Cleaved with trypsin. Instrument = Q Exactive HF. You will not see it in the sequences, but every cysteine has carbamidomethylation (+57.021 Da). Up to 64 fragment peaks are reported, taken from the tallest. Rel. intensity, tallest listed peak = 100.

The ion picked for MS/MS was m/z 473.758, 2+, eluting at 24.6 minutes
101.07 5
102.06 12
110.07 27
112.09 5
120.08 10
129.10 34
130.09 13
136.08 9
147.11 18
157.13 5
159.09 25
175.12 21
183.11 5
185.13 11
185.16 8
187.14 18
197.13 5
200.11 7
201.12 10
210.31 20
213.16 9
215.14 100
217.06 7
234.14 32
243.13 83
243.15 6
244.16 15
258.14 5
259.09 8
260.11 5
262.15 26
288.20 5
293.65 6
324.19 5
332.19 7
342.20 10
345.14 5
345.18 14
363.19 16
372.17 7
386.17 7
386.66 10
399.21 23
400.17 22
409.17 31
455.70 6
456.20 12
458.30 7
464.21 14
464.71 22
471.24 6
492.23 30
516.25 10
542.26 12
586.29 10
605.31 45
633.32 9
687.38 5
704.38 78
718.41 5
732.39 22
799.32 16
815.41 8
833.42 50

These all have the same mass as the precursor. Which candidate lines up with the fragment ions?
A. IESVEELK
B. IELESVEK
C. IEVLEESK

Answer: C
A count of matched b and y ions gives 4 for A, 4 for B and 9 for C.

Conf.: confident, 99%
Explained peaks: 102.06 is immonium E; 129.10 is y1-H2O; 130.09 is y1-NH3; 147.11 is y1; 185.16 is internal VL-CO; 213.16 is internal VL; 215.14 is a2; 234.14 is y2; 243.13 is b2; 259.09 is internal EE; 324.19 is b3-H2O; 342.20 is b3; 345.18 is y3-H2O; 363.19 is y3; 372.17 is internal LEE; 471.24 is internal EVLE; 492.23 is y4; 605.31 is y5; 704.38 is y6; 815.41 is y7-H2O; 833.42 is y7